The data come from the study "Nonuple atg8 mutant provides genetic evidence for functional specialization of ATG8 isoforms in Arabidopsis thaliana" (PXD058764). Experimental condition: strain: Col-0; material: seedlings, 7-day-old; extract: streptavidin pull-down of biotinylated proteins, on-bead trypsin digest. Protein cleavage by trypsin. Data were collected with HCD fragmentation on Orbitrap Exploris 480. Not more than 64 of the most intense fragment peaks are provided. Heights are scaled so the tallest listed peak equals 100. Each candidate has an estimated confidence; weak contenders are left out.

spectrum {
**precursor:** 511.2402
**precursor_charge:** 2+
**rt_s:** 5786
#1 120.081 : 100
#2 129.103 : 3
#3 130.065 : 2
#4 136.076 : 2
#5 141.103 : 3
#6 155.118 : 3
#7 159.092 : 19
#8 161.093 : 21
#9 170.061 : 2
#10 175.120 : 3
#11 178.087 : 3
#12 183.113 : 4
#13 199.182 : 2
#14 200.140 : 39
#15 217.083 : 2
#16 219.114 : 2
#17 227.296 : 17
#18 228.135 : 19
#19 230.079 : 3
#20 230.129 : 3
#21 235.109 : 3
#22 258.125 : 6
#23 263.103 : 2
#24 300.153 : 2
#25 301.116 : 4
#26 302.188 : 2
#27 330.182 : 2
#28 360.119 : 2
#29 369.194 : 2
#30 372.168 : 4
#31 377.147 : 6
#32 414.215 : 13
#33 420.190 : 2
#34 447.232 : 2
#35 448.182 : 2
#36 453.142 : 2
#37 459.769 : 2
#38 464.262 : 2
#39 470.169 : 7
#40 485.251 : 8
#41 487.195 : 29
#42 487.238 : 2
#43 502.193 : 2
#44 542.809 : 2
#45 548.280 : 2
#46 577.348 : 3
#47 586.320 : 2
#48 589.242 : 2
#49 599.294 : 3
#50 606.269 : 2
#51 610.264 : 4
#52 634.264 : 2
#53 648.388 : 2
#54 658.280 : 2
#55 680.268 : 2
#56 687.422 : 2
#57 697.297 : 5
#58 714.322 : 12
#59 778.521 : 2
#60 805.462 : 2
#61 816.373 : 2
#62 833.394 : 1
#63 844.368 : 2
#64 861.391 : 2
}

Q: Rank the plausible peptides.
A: NIWANDFAA, 0.98

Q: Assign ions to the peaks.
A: 120.081 immonium F | 200.140 a2 | 487.195 internal WAND | 161.093 y2 | 159.092 immonium W | 228.135 b2 | 414.215 b3 | 714.322 b6 | 485.251 b4 | 258.125 internal WA | 377.147 internal NDF | 697.297 b6-17 | 301.116 internal AND | 372.168 internal WAN | 230.129 internal WA-28 | 235.109 internal DF-28 | 599.294 b5 | 230.079 internal ND | 219.114 internal FA | 861.391 b7 | 844.368 b7-17 | 448.182 internal ANDF | 263.103 internal DF | 833.394 a7

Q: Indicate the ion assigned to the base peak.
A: The annotation at m/z 120.081 is immonium F, which stands for the immonium ion of phenylalanine.

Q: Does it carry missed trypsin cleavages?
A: Missed sites: 0.